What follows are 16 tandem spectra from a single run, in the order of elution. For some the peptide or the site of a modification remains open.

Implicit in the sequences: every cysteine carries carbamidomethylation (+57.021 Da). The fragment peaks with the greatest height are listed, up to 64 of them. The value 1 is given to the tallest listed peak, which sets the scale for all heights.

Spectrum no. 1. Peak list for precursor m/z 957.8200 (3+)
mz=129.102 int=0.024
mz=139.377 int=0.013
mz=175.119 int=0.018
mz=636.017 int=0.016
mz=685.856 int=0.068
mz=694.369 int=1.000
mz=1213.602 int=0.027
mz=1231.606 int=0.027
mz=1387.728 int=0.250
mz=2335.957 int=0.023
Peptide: KEPEEAGQDTPSTLPM[+15.9949]LAVPQIPSYR isolated at M+1
Match confidence: low, 60%
Not ruled out: another sequence or form (low, 40%)
Fragment ions: y(1) +R 175.119, y(12) 1387.728, y(12)^2 694.369, y(12)-NH3^2 685.856

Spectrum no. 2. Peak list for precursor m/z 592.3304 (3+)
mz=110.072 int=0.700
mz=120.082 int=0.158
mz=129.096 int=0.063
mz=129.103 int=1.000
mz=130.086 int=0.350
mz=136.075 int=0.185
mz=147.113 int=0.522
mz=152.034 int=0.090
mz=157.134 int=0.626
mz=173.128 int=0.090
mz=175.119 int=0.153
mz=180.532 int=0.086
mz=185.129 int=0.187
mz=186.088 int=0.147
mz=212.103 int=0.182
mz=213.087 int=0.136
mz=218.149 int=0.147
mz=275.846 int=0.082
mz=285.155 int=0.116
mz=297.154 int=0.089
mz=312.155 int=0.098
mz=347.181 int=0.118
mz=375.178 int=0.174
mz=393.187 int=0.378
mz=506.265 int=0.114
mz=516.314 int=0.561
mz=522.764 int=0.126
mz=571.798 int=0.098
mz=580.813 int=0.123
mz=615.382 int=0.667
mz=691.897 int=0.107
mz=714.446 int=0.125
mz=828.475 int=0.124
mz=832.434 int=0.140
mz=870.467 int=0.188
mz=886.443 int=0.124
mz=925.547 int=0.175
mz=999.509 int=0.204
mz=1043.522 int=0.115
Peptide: [+42.0106]-GGVHLTKDPNVVGQLAK
Match confidence: moderate, 80%
Not ruled out: another sequence or form (very low, 20%)
Fragment ions: y(1) +K 147.113, y(2) +A 218.149, y(5) +GQL 516.314, y(6) +V 615.382, y(7) +V 714.446, y(9) +PN 925.547, y(13)^2 691.897, b(4) 393.187, b(5) +L 506.265, b(11)^2 580.813, y(1)-H2O 129.103, y(1)-NH3 130.086, b(4)-H2O 375.178, b(8)-H2O 832.434, b(10)-H2O 1043.522, b(10)-NH3^2 522.764, b(11)-H2O^2 571.798, internal LA-CO 157.134, internal LA 185.129, internal GQ 186.088, internal PN 212.103, internal DP 213.087, internal VGQ 285.155, imm. H 110.072

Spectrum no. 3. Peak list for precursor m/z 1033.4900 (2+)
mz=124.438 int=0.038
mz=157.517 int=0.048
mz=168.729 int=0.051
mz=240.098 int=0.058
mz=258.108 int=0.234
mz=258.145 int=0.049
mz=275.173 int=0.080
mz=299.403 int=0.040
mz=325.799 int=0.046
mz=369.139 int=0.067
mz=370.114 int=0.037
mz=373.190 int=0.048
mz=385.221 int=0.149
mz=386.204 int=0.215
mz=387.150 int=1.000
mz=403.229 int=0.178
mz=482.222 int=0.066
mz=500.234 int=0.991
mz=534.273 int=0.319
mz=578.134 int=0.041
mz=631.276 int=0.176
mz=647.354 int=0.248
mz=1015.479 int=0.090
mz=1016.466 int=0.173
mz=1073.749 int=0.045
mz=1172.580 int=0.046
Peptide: EQELRACEM[+15.9949]VLEETRR isolated at M+1
Match confidence: very low, 30%
Not ruled out: another sequence or form (moderate, 70%)
Fragment ions: b(2) +EQ 258.108, b(3) +E 387.150, b(4) +L 500.234, b(8) 1016.466, b(2)-H2O 240.098, b(3)-H2O 369.139, b(4)-H2O 482.222

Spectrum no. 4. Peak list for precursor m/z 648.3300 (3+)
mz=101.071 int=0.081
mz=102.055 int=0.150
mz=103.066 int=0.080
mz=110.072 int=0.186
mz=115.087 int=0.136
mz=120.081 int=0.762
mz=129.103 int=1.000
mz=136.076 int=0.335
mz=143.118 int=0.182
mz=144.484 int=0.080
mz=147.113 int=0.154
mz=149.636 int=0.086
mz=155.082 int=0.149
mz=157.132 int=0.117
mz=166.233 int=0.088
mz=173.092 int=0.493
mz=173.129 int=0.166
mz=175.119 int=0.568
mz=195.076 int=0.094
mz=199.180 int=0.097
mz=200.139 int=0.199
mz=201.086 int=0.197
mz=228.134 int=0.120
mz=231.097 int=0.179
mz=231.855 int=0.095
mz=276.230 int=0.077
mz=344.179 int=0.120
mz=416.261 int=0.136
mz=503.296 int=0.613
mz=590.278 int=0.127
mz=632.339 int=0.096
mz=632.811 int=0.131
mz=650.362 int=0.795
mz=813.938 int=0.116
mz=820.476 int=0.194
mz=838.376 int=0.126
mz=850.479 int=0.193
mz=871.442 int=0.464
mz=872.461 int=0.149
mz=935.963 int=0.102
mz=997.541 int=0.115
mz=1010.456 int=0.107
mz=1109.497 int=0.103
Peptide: AEDSEREKFSLFSAAVR isolated at M+1
Match confidence: very high, 99%
Formula: C84H132N24O29
Calculated mass: 1940.9592 Da
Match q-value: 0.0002
Fragment ions: y(1) +R 175.119, y(4) +AAV 416.261, y(5) +S 503.296, y(6) +F 650.362, y(8) +SL 850.479, y(9) +F 997.541, y(14)^2 813.938, y(15)^2 +D 871.442, y(16)^2 +E 935.963, b(2) +AE 201.086, b(10)^2 590.278, a(2) 173.092, imm. E 102.055, imm. F 120.081

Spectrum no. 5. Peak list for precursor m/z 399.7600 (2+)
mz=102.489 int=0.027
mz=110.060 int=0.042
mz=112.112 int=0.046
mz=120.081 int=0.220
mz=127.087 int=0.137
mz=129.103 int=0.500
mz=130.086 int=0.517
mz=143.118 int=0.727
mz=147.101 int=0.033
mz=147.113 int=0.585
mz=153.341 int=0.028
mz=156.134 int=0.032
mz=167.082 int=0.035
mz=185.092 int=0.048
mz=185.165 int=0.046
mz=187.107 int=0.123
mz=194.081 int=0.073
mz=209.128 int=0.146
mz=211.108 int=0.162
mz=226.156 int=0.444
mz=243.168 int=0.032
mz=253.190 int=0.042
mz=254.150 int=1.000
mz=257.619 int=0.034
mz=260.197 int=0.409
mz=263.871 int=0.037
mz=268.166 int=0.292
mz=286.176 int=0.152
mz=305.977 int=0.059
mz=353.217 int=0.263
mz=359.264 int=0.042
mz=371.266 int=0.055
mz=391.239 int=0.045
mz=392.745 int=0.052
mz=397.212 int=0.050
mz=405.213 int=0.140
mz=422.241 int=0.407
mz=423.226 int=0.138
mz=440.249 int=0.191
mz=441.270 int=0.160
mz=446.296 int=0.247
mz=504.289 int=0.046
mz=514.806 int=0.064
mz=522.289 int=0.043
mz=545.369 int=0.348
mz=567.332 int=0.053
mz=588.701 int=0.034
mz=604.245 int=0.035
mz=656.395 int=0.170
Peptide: [+26.0157]-VQVSVLK
Match confidence: high, 90%
Calculated mass: 797.5011 Da
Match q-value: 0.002
Fragment ions: y(1) +K 147.113, y(2) +L 260.197, y(3) +V 359.264, y(4) +S 446.296, y(5) +V 545.369, b(2) +[+26.0157]-VQ 254.150, b(3) +V 353.217, b(4) +S 440.249, y(1)-H2O 129.103, y(1)-NH3 130.086, y(2)-NH3 243.168, y(6)-NH3 656.395, b(4)-H2O 422.241, b(4)-NH3 423.226, b(5)-NH3 522.289, a(2) 226.156, parent-NH3^2 391.239, internal VS 187.107, internal VSV-H2O 268.166, internal VSV 286.176

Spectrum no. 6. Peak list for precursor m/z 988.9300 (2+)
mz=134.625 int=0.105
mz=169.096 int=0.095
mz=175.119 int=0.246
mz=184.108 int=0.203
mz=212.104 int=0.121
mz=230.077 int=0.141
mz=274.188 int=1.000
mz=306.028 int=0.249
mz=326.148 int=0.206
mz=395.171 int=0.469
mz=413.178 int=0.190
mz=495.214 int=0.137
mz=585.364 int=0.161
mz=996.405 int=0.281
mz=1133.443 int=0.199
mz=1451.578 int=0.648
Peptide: [+26.0157]-NANSLGGGFHCWTCDVR
Match confidence: high, 90%
Calculated mass: 1975.8417 Da
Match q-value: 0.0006
Fragment ions: y(1) +R 175.119, y(2) +V 274.188, y(7) 996.405, y(8) +H 1133.443, y(12) 1451.578, b(2) +[+26.0157]-NA 212.104, b(3) +N 326.148, b(4) +S 413.178, b(4)-H2O 395.171, a(2) 184.108

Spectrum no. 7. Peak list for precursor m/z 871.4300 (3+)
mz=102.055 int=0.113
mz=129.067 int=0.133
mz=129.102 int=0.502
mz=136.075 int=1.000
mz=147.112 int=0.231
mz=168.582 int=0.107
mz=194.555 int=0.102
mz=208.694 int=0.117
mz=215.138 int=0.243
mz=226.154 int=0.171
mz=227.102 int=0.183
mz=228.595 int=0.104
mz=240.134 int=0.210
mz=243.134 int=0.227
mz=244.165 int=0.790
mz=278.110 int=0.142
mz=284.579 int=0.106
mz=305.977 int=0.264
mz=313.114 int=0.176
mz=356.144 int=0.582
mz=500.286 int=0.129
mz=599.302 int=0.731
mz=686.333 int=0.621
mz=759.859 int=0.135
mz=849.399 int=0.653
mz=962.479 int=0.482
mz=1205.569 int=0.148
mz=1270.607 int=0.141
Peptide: ELVEKVTNEYN[+0.9840]ESLLYSPEEPK isolated at M+1
Match confidence: very low, 35%
Not ruled out: ELVEKVTN[+0.9840]EYNESLLYSPEEPK isolated at M+1 (very low, 30%); ELVEKVTNEYNESLLYSPEEPK isolated at M+2 (very low, 25%)
A deamidated peptide is hard to tell from a heavier isotope of the unmodified one.
Fragment ions, taking the likeliest candidate: y(1) +K 147.112, y(2) +P 244.165, y(5) +PEE 599.302, y(6) +S 686.333, y(7) +Y 849.399, y(8) +L 962.479, b(2) +EL 243.134, y(1)-H2O 129.102, y(2)-H2O 226.154, a(1) 102.055, a(2) 215.138, internal PE 227.102, internal PEE 356.144, imm. Y 136.075

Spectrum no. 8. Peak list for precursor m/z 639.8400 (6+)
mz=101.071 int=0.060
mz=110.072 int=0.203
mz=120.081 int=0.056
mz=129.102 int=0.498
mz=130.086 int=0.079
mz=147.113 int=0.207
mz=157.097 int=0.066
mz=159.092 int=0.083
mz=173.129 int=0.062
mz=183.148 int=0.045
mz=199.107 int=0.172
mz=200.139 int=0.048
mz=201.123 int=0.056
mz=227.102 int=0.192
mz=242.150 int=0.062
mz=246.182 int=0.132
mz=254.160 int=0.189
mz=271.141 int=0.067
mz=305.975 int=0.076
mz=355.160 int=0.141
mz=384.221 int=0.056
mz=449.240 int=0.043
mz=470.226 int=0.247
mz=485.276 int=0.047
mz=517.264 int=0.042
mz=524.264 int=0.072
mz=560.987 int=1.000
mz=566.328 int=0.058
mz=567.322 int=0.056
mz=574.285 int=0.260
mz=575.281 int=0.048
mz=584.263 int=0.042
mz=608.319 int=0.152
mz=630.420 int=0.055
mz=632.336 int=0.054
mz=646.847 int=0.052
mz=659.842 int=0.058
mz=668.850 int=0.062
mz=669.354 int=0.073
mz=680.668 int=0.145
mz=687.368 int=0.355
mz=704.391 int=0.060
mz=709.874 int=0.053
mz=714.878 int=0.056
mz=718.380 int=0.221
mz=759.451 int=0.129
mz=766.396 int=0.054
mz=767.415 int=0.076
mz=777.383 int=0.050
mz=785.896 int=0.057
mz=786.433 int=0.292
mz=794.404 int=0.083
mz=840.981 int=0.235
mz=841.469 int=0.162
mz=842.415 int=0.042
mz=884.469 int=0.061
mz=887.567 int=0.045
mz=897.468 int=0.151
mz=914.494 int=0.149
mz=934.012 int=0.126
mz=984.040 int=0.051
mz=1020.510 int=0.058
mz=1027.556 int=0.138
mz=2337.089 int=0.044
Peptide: IPEQSVLLLHACAHNPTGVDPRPEQ[+0.9840]WKEIATVVK
Match confidence: low, 40%
Not ruled out: IPEQSVLLLHACAHN[+0.9840]PTGVDPRPEQWKEIATVVK (very low, 15%); IPEQSVLLLHACAHNPTGVDPRPEQWKEIATVVK isolated at M+1 (very low, 15%); IPEQ[+0.9840]SVLLLHACAHNPTGVDPRPEQWKEIATVVK (very low, 10%); another sequence or form (very low, 20%)
Fragment ions, taking the likeliest candidate: y(1) +K 147.113, y(2) +V 246.182, y(3)^2 +V 173.129, y(6) +IAT 630.420, y(7) +E 759.451, y(8) +K 887.567, y(12)^2 714.878, y(14)^2 +PR 841.469, y(18)^2 1027.556, b(7) 767.415, y(1)-H2O 129.102, y(1)-NH3 130.086, a(2) 183.148, imm. Q 101.071, imm. H 110.072, imm. W 159.092

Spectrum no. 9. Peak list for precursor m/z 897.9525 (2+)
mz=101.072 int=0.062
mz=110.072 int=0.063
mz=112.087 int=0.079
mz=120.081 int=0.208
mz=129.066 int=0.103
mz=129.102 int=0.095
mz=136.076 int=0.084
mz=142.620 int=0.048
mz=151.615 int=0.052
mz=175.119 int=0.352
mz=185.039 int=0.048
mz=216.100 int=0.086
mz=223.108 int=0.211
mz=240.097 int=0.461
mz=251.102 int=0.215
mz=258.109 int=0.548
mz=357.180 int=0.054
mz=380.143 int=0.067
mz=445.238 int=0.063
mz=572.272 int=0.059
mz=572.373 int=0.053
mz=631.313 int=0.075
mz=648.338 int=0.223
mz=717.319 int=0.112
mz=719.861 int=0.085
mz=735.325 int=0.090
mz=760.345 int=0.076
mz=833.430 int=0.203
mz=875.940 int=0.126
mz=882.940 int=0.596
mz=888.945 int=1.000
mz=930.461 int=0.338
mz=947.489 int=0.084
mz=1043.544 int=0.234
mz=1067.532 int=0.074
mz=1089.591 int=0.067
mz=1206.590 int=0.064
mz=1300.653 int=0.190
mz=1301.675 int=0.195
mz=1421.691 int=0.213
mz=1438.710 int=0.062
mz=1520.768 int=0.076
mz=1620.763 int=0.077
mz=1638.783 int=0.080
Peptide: [+42.0106]-SQVTNYLGIEWMRR
Match confidence: high, 90%
Formula: C79H123N23O23S
Calculated mass: 1793.8883 Da
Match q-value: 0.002
Fragment ions: y(1) +R 175.119, y(4) +WMR 648.338, y(7) +GIE 947.489, y(11) 1438.710, y(11)^2 719.861, y(13)^2 +QV 833.430, b(2) +[+42.0106]-SQ 258.109, b(3) +V 357.180, b(5) +TN 572.272, b(6) +Y 735.325, b(13) 1620.763, y(3)-NH3 445.238, y(4)-NH3 631.313, y(5)-NH3 760.345, y(7)-NH3 930.461, y(8)-NH3 1043.544, y(9)-NH3 1206.590, y(11)-NH3 1421.691, y(12)-NH3 1520.768, b(2)-H2O 240.097, b(6)-H2O 717.319, parent-H2O^2 888.945, imm. Q 101.072, imm. R-NH3 112.087, imm. Y 136.076

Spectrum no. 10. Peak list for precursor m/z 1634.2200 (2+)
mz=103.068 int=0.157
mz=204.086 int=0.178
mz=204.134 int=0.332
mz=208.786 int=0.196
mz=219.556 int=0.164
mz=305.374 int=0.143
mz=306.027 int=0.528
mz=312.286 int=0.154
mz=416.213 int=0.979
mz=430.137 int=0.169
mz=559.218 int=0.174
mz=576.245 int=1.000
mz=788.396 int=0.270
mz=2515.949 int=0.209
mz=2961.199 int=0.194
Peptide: NYDGDVQSDSVAQGYGSLGM[+15.9949]MTSVLVCPDGK isolated at M+1
Match confidence: very low, 30%
Not ruled out: NYDGDVQSDSVAQGYGSLGMM[+15.9949]TSVLVCPDGK isolated at M+1 (very low, 25%); another sequence or form (low, 45%)
Positional isomers that this scan does not fully resolve.
Fragment ions, taking the likeliest candidate: y(2) +GK 204.134, y(4) +PD 416.213, y(5) +C 576.245, y(7) +LV 788.396, y(5)-NH3 559.218, internal CPDG 430.137

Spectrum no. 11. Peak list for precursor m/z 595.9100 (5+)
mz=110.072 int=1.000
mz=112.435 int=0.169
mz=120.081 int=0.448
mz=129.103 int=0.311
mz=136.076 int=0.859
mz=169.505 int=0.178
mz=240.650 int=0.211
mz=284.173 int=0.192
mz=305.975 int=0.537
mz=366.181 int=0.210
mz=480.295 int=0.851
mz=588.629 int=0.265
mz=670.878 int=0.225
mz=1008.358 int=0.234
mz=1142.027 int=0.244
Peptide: DLHDVPKGYSFYLAHEFFDVLPVHK isolated at M+2
Match confidence: low, 60%
Not ruled out: another sequence or form (low, 40%)
Fragment ions: y(2) +HK 284.173, y(4) +PV 480.295, y(4)^2 240.650, b(3) +DLH 366.181, y(1)-H2O 129.103, imm. H 110.072, imm. F 120.081, imm. Y 136.076

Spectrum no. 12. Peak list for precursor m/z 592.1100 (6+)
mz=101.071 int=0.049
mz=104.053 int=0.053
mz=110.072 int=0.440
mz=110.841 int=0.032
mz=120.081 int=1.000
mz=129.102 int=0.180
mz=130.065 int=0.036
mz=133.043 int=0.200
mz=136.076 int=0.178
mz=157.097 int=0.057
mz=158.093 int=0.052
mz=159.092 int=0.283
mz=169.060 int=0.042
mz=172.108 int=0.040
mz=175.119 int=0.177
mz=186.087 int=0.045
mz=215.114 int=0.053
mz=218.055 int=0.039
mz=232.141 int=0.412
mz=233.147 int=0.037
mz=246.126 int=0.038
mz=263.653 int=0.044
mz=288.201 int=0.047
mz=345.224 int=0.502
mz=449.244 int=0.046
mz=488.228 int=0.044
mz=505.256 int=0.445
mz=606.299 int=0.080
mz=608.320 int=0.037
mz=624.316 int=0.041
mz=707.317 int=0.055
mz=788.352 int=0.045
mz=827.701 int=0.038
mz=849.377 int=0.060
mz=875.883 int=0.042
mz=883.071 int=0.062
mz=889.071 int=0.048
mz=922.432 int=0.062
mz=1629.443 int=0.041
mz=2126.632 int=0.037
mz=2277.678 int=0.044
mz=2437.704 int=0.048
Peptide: VGQELDRVVAFWMEHSHDQEHGGFFTCLGR isolated at M+3
Match confidence: low, 40%
Not ruled out: VGQ[+0.9840]ELDRVVAFWMEHSHDQEHGGFFTCLGR isolated at M+2 (very low, 10%); VGQELDRVVAFWMEHSHDQ[+0.9840]EHGGFFTCLGR isolated at M+2 (very low, 10%); another sequence or form (low, 40%)
A deamidated peptide is hard to tell from a heavier isotope of the unmodified one.
Fragment ions, taking the likeliest candidate: y(1) +R 175.119, y(2) +G 232.141, y(3) +L 345.224, y(4) +C 505.256, y(5) +T 606.299, b(2) +VG 157.097, b(8)^2 449.244, y(1)-NH3 158.093, y(2)-NH3 215.114, y(4)-NH3 488.228, a(2) 129.102, internal GQ 186.087, imm. Q 101.071, imm. M 104.053, imm. H 110.072, imm. F 120.081, imm. C(cam) 133.043, imm. W 159.092

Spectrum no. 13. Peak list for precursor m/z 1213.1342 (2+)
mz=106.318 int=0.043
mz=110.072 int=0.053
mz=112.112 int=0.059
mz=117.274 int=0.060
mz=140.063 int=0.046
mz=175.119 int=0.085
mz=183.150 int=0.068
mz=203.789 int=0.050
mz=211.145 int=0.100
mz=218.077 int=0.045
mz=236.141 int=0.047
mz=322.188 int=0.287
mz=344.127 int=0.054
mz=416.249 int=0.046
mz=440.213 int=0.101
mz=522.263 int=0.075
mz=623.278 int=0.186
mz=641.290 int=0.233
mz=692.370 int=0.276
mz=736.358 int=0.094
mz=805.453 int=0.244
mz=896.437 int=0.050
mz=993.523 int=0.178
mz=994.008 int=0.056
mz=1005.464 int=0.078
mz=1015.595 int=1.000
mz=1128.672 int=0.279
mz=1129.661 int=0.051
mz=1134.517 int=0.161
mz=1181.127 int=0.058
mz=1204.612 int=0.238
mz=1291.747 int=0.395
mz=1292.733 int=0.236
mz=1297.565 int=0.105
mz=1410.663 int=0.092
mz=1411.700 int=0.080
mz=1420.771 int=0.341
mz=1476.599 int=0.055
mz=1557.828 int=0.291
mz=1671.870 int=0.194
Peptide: [+26.0157]-IANDNSLNHEYLPILGLAEFR
Match confidence: high, 85%
Not ruled out: another sequence or form (very low, 15%)
Calculated mass: 2424.2438 Da
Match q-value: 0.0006
Fragment ions: y(1) +R 175.119, y(2) +F 322.188, y(4) +AE 522.263, y(6) +GL 692.370, y(7) +L 805.453, y(9) +PI 1015.595, y(10) +L 1128.672, y(11) +Y 1291.747, y(12) +E 1420.771, y(13) +H 1557.828, y(14) +N 1671.870, y(17)^2 +NSL 993.523, b(2) +[+26.0157]-IA 211.145, b(4) +ND 440.213, b(6) +NS 641.290, b(9) +LNH 1005.464, b(10) +E 1134.517, b(11) +Y 1297.565, b(12) +L 1410.663, b(6)-H2O 623.278, b(7)-H2O 736.358, a(1) 112.112, a(2) 183.150, parent-NH3^2 1204.612, imm. H 110.072

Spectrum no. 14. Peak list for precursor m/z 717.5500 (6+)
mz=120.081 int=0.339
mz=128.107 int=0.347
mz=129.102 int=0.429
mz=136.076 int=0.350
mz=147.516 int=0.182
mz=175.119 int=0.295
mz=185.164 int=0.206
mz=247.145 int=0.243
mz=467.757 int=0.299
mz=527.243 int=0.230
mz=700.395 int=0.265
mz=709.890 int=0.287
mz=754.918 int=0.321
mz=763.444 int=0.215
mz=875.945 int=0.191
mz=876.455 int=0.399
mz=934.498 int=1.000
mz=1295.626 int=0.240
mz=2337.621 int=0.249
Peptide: YLPGHKLPENVVAMSNLSEAVQDADLLVFVIPHQFIHR isolated at M+3
Match confidence: low, 45%
Not ruled out: YLPGHKLPENVVAMSN[+0.9840]LSEAVQDADLLVFVIPHQFIHR isolated at M+2 (very low, 10%); another sequence or form (low, 45%)
A deamidated peptide is hard to tell from a heavier isotope of the unmodified one.
Fragment ions, taking the likeliest candidate: y(1) +R 175.119, y(5) 700.395, y(7) +PH 934.498, y(7)^2 467.757, b(13)^2 709.890, b(16)^2 +MSN 875.945, internal VF 247.145, imm. F 120.081, imm. Y 136.076

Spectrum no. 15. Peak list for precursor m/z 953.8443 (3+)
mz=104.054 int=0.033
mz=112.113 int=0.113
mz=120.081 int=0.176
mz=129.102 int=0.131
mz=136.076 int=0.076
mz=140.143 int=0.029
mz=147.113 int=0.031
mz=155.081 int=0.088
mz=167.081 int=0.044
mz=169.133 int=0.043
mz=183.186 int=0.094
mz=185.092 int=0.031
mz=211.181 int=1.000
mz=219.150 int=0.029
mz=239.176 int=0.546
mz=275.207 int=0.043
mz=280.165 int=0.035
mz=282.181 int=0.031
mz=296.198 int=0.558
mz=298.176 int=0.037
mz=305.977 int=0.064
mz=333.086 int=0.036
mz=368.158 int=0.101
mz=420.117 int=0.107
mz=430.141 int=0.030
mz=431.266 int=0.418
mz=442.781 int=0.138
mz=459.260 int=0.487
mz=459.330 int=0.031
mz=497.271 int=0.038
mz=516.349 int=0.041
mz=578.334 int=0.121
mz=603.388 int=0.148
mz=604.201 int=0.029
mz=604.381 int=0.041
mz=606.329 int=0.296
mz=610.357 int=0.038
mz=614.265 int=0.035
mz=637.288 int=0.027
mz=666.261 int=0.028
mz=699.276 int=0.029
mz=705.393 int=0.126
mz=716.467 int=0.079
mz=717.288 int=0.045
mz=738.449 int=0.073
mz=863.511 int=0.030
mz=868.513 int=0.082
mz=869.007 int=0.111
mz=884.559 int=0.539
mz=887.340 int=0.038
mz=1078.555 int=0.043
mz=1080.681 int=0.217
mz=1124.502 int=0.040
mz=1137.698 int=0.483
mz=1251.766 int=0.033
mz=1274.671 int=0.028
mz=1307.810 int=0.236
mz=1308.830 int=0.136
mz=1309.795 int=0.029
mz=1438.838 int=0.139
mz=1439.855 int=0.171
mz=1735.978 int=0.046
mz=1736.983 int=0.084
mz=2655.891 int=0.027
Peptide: [+26.0157]-IVGYFVSGCDPSIMGIGPVPAISGALKK
Match confidence: high, 90%
Calculated mass: 2858.5074 Da
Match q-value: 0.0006
Fragment ions: y(1) +K 147.113, y(2) +K 275.207, y(4) +AL 459.330, y(5) +G 516.349, y(6) +S 603.388, y(7) +I 716.467, y(9) +PA 884.559, y(9)^2 442.781, y(11) +PV 1080.681, y(12) +G 1137.698, y(14) +GI 1307.810, y(15) +M 1438.838, y(18)^2 +PSI 868.513, b(2) +[+26.0157]-IV 239.176, b(3) +G 296.198, b(4) +Y 459.260, b(5) +F 606.329, b(6) +V 705.393, b(10) 1124.502, y(1)-H2O 129.102, a(1) 112.113, a(2) 211.181, a(4) 431.266, a(5) 578.334, internal GP 155.081, internal PS-H2O 167.081, internal PS 185.092, internal PSI-H2O 280.165, internal PAI 282.181, internal PSI 298.176, internal GCD 333.086, internal GYF 368.158, internal SGCD 420.117, internal GCDP 430.141, internal PAISGA 497.271, imm. M 104.054, imm. F 120.081, imm. Y 136.076, y(18)^2 M+1 869.007

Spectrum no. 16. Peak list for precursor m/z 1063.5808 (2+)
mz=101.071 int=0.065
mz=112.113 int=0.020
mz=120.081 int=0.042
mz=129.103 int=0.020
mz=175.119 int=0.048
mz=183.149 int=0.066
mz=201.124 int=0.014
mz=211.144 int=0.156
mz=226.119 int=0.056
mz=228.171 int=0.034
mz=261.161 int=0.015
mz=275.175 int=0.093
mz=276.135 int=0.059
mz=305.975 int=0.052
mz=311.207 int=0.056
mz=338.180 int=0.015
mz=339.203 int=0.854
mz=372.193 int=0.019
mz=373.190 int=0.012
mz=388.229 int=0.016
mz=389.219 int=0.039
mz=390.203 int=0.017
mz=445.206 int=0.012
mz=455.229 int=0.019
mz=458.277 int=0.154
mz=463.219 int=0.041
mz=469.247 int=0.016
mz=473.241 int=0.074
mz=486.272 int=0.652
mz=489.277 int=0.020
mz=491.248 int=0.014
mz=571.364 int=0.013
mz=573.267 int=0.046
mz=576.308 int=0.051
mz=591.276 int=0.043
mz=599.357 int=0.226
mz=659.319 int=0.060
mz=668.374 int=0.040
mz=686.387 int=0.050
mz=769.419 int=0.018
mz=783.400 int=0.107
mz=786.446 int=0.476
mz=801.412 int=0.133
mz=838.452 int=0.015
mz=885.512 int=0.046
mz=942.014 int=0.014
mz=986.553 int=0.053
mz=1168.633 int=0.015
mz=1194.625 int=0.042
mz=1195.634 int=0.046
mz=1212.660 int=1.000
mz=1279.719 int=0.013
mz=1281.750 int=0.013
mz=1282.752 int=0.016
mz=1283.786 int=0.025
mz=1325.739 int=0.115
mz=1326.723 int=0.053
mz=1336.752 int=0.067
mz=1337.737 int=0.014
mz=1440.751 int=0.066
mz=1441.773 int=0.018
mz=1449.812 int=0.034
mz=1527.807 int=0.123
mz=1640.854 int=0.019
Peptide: [+26.0157]-IAQFLSDIPETVPLSTVNR
Match confidence: high, 90%
Calculated mass: 2125.1419 Da
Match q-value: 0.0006
Fragment ions: y(1) +R 175.119, y(3) +VN 388.229, y(4) +T 489.277, y(5) +S 576.308, y(7) +PL 786.446, y(8) +V 885.512, y(9) +T 986.553, y(11) +PE 1212.660, y(12) +I 1325.739, y(13) +D 1440.751, y(14) +S 1527.807, b(2) +[+26.0157]-IA 211.144, b(3) +Q 339.203, b(4) +F 486.272, b(5) +L 599.357, b(6) +S 686.387, b(7) +D 801.412, y(7)-NH3 769.419, y(11)-NH3 1195.634, b(4)-NH3 469.247, b(6)-H2O 668.374, b(7)-H2O 783.400, a(1) 112.113, a(2) 183.149, a(3) 311.207, a(4) 458.277, internal LS 201.124, internal FL 261.161, internal QF 276.135, internal QFL 389.219, internal FLSD 463.219, imm. Q 101.071, imm. F 120.081

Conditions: The sample material stems from Homo sapiens. Biopsies homogenised in RIPA with inhibitors; pools of five per outcome separated by SDS-PAGE, lanes cut into horizontal slices, in-gel reduction, alkylation and trypsin digestion; nano-UHPLC-MS/MS on Q Exactive HF, label-free. Sample conditions: run type: fraction series; material: kidney cortex biopsy, pooled; fraction: gel slice 15. The proteins underwent trypsin digestion. Which instrument? Q Exactive HF.